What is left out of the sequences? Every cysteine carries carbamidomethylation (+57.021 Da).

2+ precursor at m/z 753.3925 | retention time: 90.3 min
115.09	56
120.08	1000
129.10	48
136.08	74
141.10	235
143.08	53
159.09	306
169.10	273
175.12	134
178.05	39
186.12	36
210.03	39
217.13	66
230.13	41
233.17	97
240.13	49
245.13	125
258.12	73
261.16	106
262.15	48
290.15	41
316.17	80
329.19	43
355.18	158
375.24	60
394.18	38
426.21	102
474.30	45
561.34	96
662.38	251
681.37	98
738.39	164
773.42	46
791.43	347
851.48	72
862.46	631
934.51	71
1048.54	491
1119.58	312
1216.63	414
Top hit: unknown
Observed mass: 1504.770 Da

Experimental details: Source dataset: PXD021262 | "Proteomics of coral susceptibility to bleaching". Sample details: organism: Montipora capitata; material: coral tissue and skeletal matrix. Enzymatic digestion was performed using trypsin. The spectra come from Q Exactive, and fragmentation was by HCD.